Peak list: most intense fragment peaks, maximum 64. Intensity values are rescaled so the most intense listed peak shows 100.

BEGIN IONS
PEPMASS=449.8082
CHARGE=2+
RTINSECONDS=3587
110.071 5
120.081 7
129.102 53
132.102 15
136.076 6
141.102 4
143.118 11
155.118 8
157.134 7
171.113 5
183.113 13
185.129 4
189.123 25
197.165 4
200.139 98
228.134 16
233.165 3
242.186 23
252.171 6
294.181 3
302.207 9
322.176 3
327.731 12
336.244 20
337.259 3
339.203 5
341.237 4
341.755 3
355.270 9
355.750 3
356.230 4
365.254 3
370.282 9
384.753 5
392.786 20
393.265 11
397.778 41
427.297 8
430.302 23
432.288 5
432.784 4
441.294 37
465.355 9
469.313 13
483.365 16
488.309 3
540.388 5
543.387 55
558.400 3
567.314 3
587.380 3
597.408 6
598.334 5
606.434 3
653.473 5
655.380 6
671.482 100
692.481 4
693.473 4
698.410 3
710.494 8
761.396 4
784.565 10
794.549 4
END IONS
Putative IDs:
- NLKLKIGL - 0.99
PTMs: none | Elemental formula: C42H79N11O10 | Precursor mass error: +0.8 ppm | Share of listed intensity explained: 66% | Cleavages seen: 7 of 7 | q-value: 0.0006 | Protein's organism: Homo sapiens
Peak assignments:
| m/z | ion |
|---|---|
| 132.102 | y(1) |
| 189.123 | y(2) |
| 302.207 | y(3) |
| 430.302 | y(4) |
| 543.387 | y(5) |
| 671.482 | y(6) |
| 336.244 | y(6)^2+ |
| 784.565 | y(7) |
| 392.786 | y(7)^2+ |
| 228.134 | b(2) |
| 356.230 | b(3) |
| 469.313 | b(4) |
| 597.408 | b(5) |
| 710.494 | b(6) |
| 355.750 | b(6)^2+ |
| 171.113 | y(2)-18 |
| 327.731 | y(6)-17^2+ |
| 339.203 | b(3)-17 |
| 692.481 | b(6)-18 |
| 693.473 | b(6)-17 |
| 200.139 | a(2) |
| 441.294 | p-17^2+ |
| 242.186 | internal-LK |
| 355.270 | internal-LKL |
| 370.282 | internal-KLK |
| 483.365 | internal-LKLK |

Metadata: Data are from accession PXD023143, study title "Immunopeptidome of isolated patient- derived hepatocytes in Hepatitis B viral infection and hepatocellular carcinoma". Source species: Homo sapiens. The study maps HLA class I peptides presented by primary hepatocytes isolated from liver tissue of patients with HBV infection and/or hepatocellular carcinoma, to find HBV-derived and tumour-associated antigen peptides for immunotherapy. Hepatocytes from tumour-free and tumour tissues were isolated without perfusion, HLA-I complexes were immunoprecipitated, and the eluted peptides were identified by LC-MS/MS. Sample details: extract: HLA-I bound peptides (immunoprecipitation). The peptides under study were measured in the absence of a protease digestion step. Note that the data were acquired on Orbitrap Fusion Lumos with HCD fragmentation.